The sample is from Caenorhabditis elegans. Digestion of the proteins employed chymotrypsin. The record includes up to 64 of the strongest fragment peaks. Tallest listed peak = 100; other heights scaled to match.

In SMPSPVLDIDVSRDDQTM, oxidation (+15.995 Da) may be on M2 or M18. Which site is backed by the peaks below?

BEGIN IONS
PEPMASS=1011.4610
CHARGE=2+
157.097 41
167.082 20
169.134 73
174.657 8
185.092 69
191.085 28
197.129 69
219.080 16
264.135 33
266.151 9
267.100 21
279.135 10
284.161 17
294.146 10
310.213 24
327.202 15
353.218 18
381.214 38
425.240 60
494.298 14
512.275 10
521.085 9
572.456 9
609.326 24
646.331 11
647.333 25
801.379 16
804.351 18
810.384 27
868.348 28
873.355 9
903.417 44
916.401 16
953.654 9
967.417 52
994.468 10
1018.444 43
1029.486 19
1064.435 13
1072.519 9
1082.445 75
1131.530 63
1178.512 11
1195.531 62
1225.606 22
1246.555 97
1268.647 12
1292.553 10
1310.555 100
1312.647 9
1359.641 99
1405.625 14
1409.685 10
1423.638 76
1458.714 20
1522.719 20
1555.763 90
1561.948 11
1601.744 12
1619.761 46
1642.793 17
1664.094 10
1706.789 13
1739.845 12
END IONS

The ions y9 at 1082.445, y11 at 1310.555 and y12 at 1423.638 fit M18 and not M2. The modification is on M18: SMPSPVLDIDVSRDDQTM[+15.9949].

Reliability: 99%
Peak identities: 191.085 [a2], 219.080 [b2], 266.151 [internal-SPV-H2O], 267.100 [y2], 284.161 [internal-SPV], 310.213 [internal-PVL], 381.214 [internal-PSPV], 425.240 [internal-PVLD], 494.298 [internal-PSPVL], 609.326 [internal-PSPVLD], 801.379 [y14-H2O^2], 804.351 [y7-CH4SO], 810.384 [y14^2], 868.348 [y7], 903.417 [y8-CH4SO], 967.417 [y8], 1018.444 [y9-CH4SO], 1064.435 [y9-H2O], 1082.445 [y9], 1131.530 [y10-CH4SO], 1178.512 [y10-NH3], 1195.531 [y10], 1246.555 [y11-CH4SO], 1292.553 [y11-H2O], 1310.555 [y11], 1359.641 [y12-CH4SO], 1405.625 [y12-H2O], 1423.638 [y12], 1458.714 [y13-CH4SO], 1522.719 [y13], 1555.763 [y14-CH4SO], 1601.744 [y14-H2O], 1619.761 [y14], 1642.793 [y15-CH4SO], 1706.789 [y15], 1739.845 [y16-CH4SO]